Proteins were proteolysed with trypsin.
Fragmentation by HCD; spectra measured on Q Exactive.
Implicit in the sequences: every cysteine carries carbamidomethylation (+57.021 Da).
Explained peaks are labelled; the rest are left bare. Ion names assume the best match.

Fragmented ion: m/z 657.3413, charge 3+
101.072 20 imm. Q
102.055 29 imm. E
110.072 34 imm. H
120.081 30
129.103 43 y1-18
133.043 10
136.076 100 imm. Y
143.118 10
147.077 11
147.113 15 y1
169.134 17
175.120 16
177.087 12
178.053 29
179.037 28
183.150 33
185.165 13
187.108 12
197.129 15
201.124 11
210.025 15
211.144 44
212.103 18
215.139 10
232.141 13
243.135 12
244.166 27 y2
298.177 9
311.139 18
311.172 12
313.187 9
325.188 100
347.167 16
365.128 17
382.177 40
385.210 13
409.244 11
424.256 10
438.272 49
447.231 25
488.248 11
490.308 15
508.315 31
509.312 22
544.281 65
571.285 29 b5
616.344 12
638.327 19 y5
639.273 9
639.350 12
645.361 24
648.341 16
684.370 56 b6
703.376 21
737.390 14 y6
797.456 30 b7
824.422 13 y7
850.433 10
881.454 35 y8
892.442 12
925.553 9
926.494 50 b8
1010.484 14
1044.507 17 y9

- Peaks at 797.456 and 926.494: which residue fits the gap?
  With a residue mass of 129.043, glutamate (E) matches the gap of 129.038.

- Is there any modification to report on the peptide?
  No, none.

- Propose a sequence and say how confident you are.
  1. RVEADLLEYGSVEQHPK (0.99)

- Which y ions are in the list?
  y1, y2, y5, y6, y7, y8 and y9.

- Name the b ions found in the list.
  b5, b6, b7 and b8.

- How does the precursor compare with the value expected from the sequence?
  The deviation from the calculated m/z of 657.3374 is +5.9 ppm.